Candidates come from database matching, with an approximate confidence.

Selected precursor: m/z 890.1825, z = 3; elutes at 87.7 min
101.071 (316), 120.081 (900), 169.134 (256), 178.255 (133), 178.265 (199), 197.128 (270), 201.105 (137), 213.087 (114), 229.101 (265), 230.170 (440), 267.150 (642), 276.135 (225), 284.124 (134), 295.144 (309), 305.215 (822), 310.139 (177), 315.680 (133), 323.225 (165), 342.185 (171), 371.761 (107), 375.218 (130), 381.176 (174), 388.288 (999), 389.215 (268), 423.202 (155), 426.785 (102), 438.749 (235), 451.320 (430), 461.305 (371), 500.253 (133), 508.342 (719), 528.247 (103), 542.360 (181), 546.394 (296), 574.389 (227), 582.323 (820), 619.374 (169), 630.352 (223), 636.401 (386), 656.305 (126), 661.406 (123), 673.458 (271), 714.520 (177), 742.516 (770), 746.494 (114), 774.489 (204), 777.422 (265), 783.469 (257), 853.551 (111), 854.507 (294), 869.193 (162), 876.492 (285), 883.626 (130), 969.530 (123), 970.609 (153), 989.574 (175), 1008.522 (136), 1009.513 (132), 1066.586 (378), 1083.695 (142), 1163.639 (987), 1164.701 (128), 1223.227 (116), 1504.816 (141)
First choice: FFQPVLK(tmtpro)PMLPPDAFQGK(tmtpro)
Conf.: very strong, 99%
Competing matches: none
Elemental formula: C116[13C]14H200N24[15N]4O29S; Calculated monoisotopic mass: 2667.5108 Da; Error: +5.6 ppm; Backbone bonds with an ion: 11 of 17; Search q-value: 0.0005; Protein's organism: Mus musculus; Neutral mass: 2667.526 Da
Interpreted peaks: 1163.639 y8 | 120.081 imm. F | 305.215 intact tag | 582.323 y8²⁺ | 742.516 PVLK(tmtpro) internal | 508.342 y2 | 267.150 a2 | 451.320 y1 | 636.401 y3 | 1066.586 y7 | 101.071 imm. Q | 295.144 b2 | 854.507 y5 | 783.469 y4 | 630.352 y9-NH3²⁺ | 774.489 LK(tmtpro)PM internal | 310.139 PPD internal | 381.176 PPDA internal | 342.185 PML internal | 619.374 y3-NH3 | 423.202 b3 | 970.609 PVLK(tmtpro)PM internal | 1504.816 y11 | 284.124 PDA internal | 1164.701 b7 | 656.305 PPDAFQ internal | 661.406 K(tmtpro)PM internal | 969.530 y6 | 528.247 PPDAF internal

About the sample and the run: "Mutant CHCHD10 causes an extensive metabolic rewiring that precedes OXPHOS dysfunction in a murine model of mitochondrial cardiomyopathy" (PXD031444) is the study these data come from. Species: Mus musculus. Conditions of this sample: material: heart. Enzyme used for proteolysis: trypsin. Instrument used: Orbitrap Fusion Lumos. Fragmentation used: HCD.